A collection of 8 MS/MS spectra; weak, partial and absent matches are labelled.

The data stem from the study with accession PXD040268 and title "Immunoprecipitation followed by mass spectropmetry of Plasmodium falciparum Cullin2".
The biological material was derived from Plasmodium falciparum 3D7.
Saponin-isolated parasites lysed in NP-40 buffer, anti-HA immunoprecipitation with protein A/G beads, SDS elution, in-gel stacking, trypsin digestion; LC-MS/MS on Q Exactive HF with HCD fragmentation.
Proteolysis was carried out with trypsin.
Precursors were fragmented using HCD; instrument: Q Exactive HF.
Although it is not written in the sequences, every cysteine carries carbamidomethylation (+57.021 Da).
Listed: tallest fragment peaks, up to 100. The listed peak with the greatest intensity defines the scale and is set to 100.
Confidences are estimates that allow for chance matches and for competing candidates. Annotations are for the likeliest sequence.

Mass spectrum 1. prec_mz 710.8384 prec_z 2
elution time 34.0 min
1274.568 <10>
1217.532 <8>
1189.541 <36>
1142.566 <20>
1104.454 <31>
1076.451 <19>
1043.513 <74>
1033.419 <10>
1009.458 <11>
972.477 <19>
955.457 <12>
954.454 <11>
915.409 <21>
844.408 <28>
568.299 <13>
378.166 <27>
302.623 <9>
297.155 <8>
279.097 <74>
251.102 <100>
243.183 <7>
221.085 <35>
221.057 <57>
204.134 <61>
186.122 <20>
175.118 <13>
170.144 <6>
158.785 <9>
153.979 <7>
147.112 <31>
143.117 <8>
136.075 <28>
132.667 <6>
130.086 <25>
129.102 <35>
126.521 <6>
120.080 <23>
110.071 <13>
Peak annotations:
251.10 → a2
1043.51 → y10
279.10 → b2
204.13 → y2
1189.54 → a11
129.10 → y1-H2O
147.11 → y1
1104.45 → b10
136.08 → immonium Y
844.41 → y8
378.17 → b3
130.09 → y1-NH3
120.08 → immonium F
186.12 → y2-H2O
1142.57 → y11
972.48 → y9
955.46 → y9-NH3
954.45 → y9-H2O
1033.42 → b9
1274.57 → b12
1217.53 → b11
First choice: DYVAQFEASALGK with a sodium ion in place of a proton (+21.982 Da) (unlocalised) [90%]
From protein: Apolipoprotein A-I (APOA1, P15497)
Residues: 51-63

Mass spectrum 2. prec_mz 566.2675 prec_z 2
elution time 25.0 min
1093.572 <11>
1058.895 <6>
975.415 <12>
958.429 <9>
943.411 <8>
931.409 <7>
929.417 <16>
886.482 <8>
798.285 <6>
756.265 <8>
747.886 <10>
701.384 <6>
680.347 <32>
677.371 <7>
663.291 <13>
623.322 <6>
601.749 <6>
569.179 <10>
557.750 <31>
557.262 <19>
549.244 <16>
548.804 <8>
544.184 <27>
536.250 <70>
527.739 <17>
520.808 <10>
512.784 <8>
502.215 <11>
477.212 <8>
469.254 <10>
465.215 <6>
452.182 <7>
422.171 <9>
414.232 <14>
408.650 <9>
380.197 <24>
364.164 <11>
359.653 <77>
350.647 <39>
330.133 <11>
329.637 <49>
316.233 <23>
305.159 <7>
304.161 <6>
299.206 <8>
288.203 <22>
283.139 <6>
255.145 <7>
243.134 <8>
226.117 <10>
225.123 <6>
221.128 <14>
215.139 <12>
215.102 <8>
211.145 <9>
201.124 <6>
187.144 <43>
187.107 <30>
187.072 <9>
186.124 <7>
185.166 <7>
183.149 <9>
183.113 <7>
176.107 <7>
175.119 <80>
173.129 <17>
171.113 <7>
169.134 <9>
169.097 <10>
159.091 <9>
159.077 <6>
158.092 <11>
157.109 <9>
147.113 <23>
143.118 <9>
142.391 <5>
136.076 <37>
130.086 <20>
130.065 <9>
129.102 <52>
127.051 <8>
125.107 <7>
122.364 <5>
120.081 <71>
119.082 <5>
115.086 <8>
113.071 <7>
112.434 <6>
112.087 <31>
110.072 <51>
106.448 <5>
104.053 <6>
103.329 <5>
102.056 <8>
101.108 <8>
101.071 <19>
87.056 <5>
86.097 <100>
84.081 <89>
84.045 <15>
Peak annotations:
86.10 → immonium L/I
84.08 → immonium K-NH3
175.12 → y1
120.08 → immonium F
680.35 → y5
557.75 → prec-NH3^2
112.09 → immonium R-NH3
557.26 → prec-H2O^2
549.24 → b5
502.22 → y8^2
158.09 → y1-NH3
469.25 → y3
169.10 → b2-NH3
157.11 → y1-H2O
408.65 → y6-NH3^2
299.21 → b3
101.11 → a1
186.12 → b2
452.18 → b4
305.16 → y2-NH3
87.06 → immonium N
First choice: KGLDPNFFR and a calcium ion in place of two protons (+37.947 Da), position not fixed by the fragments [90%]
From protein: 60S ribosomal protein L29 (PF3D7_1460300, C6S3J6)
Residues: 33-41

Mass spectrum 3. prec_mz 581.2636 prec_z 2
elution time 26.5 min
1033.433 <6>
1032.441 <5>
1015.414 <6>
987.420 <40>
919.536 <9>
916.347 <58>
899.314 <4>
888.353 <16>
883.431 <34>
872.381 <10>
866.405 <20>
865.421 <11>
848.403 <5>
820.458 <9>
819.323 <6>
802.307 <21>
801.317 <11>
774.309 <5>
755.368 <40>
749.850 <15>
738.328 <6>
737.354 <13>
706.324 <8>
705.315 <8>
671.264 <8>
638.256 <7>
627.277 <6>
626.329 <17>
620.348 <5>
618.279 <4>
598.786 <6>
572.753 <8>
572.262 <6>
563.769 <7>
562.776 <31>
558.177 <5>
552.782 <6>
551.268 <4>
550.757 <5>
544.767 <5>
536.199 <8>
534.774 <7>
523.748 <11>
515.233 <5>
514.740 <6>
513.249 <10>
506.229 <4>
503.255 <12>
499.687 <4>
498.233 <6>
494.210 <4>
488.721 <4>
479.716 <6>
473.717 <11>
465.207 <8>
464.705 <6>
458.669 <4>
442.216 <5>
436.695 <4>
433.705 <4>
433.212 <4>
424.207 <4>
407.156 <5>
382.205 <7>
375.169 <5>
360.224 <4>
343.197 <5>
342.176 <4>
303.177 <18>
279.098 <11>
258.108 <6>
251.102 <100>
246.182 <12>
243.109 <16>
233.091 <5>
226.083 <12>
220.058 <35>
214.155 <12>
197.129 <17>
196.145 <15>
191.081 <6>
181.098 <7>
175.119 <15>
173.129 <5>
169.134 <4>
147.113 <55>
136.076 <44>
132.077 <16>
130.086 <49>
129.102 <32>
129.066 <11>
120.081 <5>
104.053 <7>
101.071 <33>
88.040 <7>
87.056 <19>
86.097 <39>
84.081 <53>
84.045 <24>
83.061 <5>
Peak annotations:
251.10 → a2
916.35 → b7
147.11 → y1
84.08 → immonium K-NH3
130.09 → y1-NH3
136.08 → immonium Y
987.42 → a8
755.37 → y6
86.10 → immonium L/I
883.43 → y7
101.07 → immonium Q
129.10 → y1-H2O
84.05 → immonium Q-NH3
802.31 → b6
866.41 → y7-NH3
87.06 → immonium N
888.35 → a7
737.35 → y6-H2O
246.18 → y2
865.42 → y7-H2O
523.75 → y8^2
279.10 → b2
671.26 → b5
572.75 → prec-NH3^2
88.04 → a1
104.05 → immonium M
572.26 → prec-H2O^2
514.74 → y8-H2O^2
1015.41 → b8
558.18 → b4
774.31 → a6
442.22 → y7^2
407.16 → b3
515.23 → y8-NH3^2
343.20 → y3-NH3
433.21 → y7-H2O^2
433.71 → y7-NH3^2
899.31 → b7-NH3
360.22 → y3
First choice: DYQELMNVK with a sodium ion in place of a proton (+21.982 Da); the site is not settled [90%]
From protein: Keratin, type II cytoskeletal 2 epidermal (KRT2, P35908)
Residues: 462-470

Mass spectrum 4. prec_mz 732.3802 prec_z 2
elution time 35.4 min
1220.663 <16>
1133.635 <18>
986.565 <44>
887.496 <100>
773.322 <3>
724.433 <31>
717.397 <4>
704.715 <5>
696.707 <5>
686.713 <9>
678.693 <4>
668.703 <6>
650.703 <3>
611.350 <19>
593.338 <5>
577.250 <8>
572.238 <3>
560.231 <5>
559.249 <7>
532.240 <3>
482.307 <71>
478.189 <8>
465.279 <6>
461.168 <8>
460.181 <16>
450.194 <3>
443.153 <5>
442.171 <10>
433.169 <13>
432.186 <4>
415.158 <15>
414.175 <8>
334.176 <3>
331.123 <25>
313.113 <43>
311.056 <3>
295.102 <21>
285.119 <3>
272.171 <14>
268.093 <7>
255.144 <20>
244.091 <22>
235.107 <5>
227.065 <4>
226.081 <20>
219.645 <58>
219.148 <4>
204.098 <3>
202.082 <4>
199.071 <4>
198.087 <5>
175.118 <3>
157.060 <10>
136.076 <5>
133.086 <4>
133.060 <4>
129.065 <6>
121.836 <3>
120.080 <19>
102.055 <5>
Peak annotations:
887.50 → y7
482.31 → y4
986.57 → y8
313.11 → b3-H2O
724.43 → y6
331.12 → b3
244.09 → b2
226.08 → b2-H2O
255.14 → y2-NH3
611.35 → y5
120.08 → immonium F
1133.64 → y9
460.18 → b4-H2O
1220.66 → y10
272.17 → y2
461.17 → b4-NH3
478.19 → b4
559.25 → b5-H2O
465.28 → y4-NH3
235.11 → internal-SF
102.06 → a1
560.23 → b5-NH3
136.08 → immonium Y
593.34 → y5-H2O
202.08 → internal-NS
227.07 → b2-NH3
450.19 → a4
175.12 → y1
334.18 → internal-SFV
First choice: [+42.0106]-SNSFVYLEPLPR [85%]
Monoisotopic mass: 1462.7456 Da
Bonds covered: 9 of 11
From protein: Alpha-2-macroglobulin (A2M, Q7SIH1)
Residues: 455-466
Order not shown by the fragments: S1-N2, P9-L10

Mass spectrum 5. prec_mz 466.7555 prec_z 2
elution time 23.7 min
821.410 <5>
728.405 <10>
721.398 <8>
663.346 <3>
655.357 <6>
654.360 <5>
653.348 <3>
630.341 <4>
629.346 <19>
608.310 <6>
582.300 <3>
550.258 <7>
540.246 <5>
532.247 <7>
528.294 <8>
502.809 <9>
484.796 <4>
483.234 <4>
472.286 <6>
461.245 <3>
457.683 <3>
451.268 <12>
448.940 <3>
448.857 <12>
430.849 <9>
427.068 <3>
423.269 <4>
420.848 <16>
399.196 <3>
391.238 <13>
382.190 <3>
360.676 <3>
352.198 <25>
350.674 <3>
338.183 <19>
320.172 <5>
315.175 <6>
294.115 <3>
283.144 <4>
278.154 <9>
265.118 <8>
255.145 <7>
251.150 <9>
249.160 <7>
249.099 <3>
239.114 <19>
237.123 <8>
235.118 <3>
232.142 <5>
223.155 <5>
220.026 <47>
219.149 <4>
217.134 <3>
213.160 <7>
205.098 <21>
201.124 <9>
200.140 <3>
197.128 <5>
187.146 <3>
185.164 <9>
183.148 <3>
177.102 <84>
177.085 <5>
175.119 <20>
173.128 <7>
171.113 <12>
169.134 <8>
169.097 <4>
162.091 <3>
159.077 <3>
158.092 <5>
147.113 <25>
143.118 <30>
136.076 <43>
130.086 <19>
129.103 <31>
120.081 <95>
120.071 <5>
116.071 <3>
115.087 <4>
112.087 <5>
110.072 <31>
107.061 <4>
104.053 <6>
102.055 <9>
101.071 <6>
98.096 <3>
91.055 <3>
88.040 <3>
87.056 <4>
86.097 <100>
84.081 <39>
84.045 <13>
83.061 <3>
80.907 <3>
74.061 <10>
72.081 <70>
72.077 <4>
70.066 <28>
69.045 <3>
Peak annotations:
86.10 → immonium L/I
120.08 → immonium F
177.10 → a2
72.08 → immonium V
84.08 → immonium K-NH3
110.07 → immonium H
129.10 → y1-H2O
352.20 → internal-THL
147.11 → y1
205.10 → b2
130.09 → y1-NH3
629.35 → y5
239.11 → internal-TH
338.18 → internal-VTH
391.24 → y3
451.27 → internal-VTHL
728.41 → y6
74.06 → immonium T
251.15 → internal-HL
278.15 → y2
201.12 → internal-VT
528.29 → y4
173.13 → internal-VT-CO
104.05 → immonium M
315.18 → y5^2
655.36 → b6
320.17 → internal-VTH-H2O
223.16 → internal-HL-CO
382.19 → internal-HLM
First choice: GFVTHLMK [80%]

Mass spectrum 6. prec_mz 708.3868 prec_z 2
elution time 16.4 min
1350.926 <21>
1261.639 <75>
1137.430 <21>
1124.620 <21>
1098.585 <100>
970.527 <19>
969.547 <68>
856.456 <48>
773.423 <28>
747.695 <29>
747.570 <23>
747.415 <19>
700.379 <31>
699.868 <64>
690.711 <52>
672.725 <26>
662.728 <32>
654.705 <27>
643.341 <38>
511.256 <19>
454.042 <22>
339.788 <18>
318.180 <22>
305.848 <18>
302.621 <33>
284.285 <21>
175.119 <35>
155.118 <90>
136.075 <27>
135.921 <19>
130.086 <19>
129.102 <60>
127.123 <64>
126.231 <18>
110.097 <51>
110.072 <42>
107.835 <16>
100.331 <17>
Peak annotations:
1098.59 → y10
155.12 → b1
1261.64 → y11
969.55 → y9
127.12 → a1
699.87 → prec-NH3^2
129.10 → y1-H2O
856.46 → y8
643.34 → y6
773.42 → b6
136.08 → immonium Y
318.18 → b2
130.09 → y1-NH3
First choice: [+26.0157]-KYELGRPPSNTK [40%]

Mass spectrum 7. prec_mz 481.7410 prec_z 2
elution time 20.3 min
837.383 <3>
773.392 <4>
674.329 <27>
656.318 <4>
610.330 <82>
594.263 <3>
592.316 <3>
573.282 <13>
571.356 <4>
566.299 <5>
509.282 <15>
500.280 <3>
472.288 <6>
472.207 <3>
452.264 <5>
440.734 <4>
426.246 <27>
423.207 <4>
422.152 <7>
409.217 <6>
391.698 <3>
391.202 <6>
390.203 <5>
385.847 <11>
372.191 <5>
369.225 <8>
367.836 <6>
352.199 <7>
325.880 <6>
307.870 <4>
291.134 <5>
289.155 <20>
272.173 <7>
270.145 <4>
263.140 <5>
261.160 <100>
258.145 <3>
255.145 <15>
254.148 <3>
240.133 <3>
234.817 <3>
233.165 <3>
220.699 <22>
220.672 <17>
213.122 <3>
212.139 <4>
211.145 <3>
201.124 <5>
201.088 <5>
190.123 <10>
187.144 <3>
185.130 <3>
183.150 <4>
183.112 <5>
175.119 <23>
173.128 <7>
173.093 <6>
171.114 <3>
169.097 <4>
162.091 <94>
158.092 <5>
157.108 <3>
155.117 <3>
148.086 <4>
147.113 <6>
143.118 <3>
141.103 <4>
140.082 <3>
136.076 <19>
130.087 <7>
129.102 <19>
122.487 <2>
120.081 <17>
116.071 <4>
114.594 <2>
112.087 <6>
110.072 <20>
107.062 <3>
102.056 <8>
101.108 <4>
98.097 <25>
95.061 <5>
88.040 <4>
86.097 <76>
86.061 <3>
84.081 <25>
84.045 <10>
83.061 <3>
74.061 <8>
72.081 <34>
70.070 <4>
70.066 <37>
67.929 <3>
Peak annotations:
261.16 → a2
610.33 → y6-CH4SO
70.07 → immonium P
72.08 → immonium V
426.25 → y4
674.33 → y6
98.10 → a1
175.12 → y1
289.16 → b2
136.08 → immonium Y
509.28 → y5-CH4SO
255.15 → y2-NH3
573.28 → y5
74.06 → immonium T
369.23 → y3
272.17 → y2
352.20 → y3-NH3
112.09 → immonium R-NH3
409.22 → y4-NH3
372.19 → b3-H2O
158.09 → y1-NH3
390.20 → b3
656.32 → y6-H2O
773.39 → y7-CH4SO
594.26 → b5
157.11 → y1-H2O
First choice: [+26.0157]-VYTM[+15.9949]GPPR [90%]
Monoisotopic mass: 961.4691 Da
Bonds covered: 6 of 7
Order not shown by the fragments: V1-Y2

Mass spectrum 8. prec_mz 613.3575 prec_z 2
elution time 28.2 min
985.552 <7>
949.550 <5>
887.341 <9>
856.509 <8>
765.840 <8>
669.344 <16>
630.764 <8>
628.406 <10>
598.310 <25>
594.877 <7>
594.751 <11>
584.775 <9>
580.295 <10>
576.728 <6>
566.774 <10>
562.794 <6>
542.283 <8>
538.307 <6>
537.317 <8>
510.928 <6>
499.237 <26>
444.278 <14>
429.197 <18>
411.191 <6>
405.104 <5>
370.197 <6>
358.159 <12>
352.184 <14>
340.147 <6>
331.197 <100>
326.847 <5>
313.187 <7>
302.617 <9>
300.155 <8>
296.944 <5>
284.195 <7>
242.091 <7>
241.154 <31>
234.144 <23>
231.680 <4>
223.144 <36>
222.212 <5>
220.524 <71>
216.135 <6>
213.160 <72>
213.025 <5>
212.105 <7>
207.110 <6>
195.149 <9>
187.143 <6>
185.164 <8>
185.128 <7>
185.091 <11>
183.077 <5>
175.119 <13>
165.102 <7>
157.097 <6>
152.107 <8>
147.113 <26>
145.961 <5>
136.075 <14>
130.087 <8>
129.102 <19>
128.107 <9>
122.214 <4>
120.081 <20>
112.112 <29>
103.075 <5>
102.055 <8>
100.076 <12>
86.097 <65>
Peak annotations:
331.20 → y3
213.16 → a2
86.10 → immonium L/I
223.14 → b2-H2O
241.15 → b2
112.11 → a1
147.11 → y1
499.24 → b4
598.31 → b5
234.14 → y2
129.10 → y1-H2O
429.20 → internal-EEVA
669.34 → b6
444.28 → y4
352.18 → b3-H2O
358.16 → internal-EEV
185.09 → internal-PS
580.30 → b5-H2O
628.41 → y6
130.09 → y1-NH3
300.16 → internal-EVA
102.06 → immonium E
856.51 → y8
313.19 → y3-H2O
284.20 → internal-VAI
185.13 → internal-AI
985.55 → y9
157.10 → internal-PS-CO
216.14 → y2-H2O
370.20 → b3
340.15 → internal-EEV-H2O
First choice: [+26.0157]-ITEEVAIIPSK [90%]
Monoisotopic mass: 1224.6966 Da
Bonds covered: 9 of 10
From protein: 40S ribosomal protein S17, putative (PF3D7_1242700, Q8I502)
Residues: 34-44
Order not shown by the fragments: I1-T2